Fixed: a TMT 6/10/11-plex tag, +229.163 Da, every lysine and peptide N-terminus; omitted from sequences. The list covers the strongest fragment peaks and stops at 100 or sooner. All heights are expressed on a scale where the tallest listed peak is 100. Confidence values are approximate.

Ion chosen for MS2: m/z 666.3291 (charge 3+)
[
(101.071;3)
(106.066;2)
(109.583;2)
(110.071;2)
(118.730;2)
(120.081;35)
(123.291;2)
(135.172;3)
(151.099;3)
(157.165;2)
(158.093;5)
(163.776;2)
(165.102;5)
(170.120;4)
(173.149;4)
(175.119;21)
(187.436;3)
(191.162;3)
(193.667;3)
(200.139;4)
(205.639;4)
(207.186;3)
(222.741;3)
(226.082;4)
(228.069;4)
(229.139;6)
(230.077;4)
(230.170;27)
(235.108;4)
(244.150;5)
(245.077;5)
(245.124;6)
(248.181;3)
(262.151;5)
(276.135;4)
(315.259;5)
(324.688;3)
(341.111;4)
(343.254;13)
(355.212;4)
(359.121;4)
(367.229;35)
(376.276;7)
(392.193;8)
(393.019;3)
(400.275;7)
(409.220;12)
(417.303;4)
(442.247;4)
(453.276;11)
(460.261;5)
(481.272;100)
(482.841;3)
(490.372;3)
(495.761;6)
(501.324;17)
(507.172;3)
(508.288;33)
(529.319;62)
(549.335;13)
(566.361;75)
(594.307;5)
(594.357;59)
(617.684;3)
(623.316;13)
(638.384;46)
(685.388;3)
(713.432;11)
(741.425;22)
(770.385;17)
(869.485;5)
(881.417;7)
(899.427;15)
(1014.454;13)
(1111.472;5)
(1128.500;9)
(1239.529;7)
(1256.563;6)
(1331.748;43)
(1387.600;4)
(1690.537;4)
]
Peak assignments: b2+ at 481.272, a3+ at 566.361, b3+ at 594.357, Imm-F at 120.081, b1+ at 367.229, y4+ at 508.288, tag ion at 230.170, b4+ at 741.425, y1+ at 175.119, y6+ at 770.385, y7+ at 899.427, y5+ at 623.316, y8+ at 1014.454, y3+ at 409.220, a2+ at 453.276, a4+ at 713.432, y9+ at 1128.500, y3-NH3+ at 392.193, y10-NH3+ at 1239.529, y7-H2O+ at 881.417, y2-NH3+ at 245.124, y10+ at 1256.563, b5+ at 869.485, y2+ at 262.151, int DE at 245.077, y9-NH3+ at 1111.472, y1-NH3+ at 158.093, int NDE-H2O at 341.111, int ND at 230.077, int FS at 235.108, int NDE at 359.121, int FQ at 276.135, int DEFD at 507.172, Imm-Q at 101.071, Imm-H at 110.071
Likeliest peptide: HNIFQNDEFDVFSR [confident]
Mods: only the fixed ones | Formula: C87[13C]4H130N23[15N]O27 | Calculated mass: 1995.9642 Da | Mass error: +0.6 ppm | Share of listed intensity explained: 63% | Observed mass: 1995.965 Da | Stretches of unproven order: none

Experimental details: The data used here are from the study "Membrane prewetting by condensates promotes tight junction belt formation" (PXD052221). Species sampled: Canis lupus familiaris. Conditions of this sample: strain: MDCK-II. Proteins were digested with trypsin. Measurements were performed with Orbitrap Fusion Lumos as the instrument.